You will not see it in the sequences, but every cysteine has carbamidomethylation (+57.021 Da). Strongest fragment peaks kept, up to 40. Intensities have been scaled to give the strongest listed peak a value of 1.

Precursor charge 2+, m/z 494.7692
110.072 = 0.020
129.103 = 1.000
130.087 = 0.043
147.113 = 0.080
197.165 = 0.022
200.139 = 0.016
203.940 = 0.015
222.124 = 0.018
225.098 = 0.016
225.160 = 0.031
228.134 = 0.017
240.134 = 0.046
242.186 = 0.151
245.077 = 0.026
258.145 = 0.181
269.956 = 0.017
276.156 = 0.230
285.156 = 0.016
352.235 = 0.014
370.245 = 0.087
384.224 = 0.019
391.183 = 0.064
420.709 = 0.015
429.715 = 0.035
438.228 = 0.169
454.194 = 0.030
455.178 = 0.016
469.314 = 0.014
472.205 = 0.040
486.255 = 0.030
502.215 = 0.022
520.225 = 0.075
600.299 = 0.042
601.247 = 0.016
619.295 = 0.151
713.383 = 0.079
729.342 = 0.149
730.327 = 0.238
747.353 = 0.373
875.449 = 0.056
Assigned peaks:
129.10 y1-H2O+
747.35 y6+
730.33 y6-NH3+
276.16 y2+
258.15 y2-H2O+
438.23 y7++
242.19 b2+
619.30 y5+
729.34 y6-H2O+
370.25 b3+
147.11 y1+
713.38 b6+
520.23 y4+
391.18 y3+
875.45 y7+
130.09 y1-NH3+
472.21 int(QVED)
429.72 y7-NH3++
225.16 b2-NH3+
486.26 p-NH3++
245.08 int(ED)
502.22 y4-H2O+
228.13 int(QV)
200.14 int(QV-CO)
469.31 b4+
352.24 b3-H2O+
Best hit: LKQVEDEK
ID confidence: 99%
Modifications: none | Elemental formula: C42H73N11O16 | Precursor error: +0.2 ppm | Backbone bonds with an ion: 7 of 7 | Protein: Myosin-9 (MYH9, P35579) | Location: 1331-1338 | Taxon: Homo sapiens | Observed mass: 987.524 Da

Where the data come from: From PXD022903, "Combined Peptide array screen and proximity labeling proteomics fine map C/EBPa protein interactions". Organism(s): Homo sapiens. Sample conditions: strain: NB4; material: cells; extract: neutravidin pulldown of biotinylated proteins; method: BioID, label-free DDA, Q Exactive HF-X. Proteins were digested with trypsin. These are HCD spectra.